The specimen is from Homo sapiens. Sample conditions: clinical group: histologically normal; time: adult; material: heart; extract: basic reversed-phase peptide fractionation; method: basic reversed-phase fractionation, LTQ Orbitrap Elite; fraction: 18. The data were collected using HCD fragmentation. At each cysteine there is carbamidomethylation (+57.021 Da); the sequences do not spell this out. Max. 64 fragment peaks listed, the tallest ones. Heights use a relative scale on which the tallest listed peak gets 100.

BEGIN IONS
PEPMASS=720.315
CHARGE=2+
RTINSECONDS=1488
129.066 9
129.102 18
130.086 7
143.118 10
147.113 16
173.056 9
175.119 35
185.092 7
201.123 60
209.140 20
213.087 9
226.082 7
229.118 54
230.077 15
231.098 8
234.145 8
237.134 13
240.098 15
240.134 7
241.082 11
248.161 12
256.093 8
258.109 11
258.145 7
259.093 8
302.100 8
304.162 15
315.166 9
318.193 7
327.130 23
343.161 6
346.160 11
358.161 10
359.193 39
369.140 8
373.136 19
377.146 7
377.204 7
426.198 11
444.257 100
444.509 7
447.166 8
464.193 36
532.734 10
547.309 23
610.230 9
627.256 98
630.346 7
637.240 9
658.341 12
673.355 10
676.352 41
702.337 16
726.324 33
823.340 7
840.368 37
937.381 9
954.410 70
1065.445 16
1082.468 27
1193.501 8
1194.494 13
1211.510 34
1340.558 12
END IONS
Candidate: VEEQNNVYCER
Posterior probability: 0.99
PTMs: only the fixed ones
Molecular formula: C58H90N18O23S
Monoisotopic mass: 1438.6147 Da
Bond coverage: 10 of 10
Protein: LIM domain-binding protein 3 (LDB3, O75112)
Location: 590-600
Stretches of unproven order: none
Identified fragments: y1 (175.119), y2 (304.162), y3 (464.193), y4 (627.256), y5 (726.324), y6 (840.368), y7 (954.410), y8 (1082.468), y9 (1211.510), y10 (1340.558), b2 (229.118), b3 (358.161), y3-17 (447.166), y4-17 (610.230), y6-17 (823.340), y7-17 (937.381), y8-17 (1065.445), y8-18^2+ (532.734), y9-18 (1193.501), y9-17 (1194.494), a2 (201.123), int(EE-28) (231.098), int(EQ-18) (240.098), int(EE-18) (241.082), int(EQ) (258.109), int(EE) (259.093)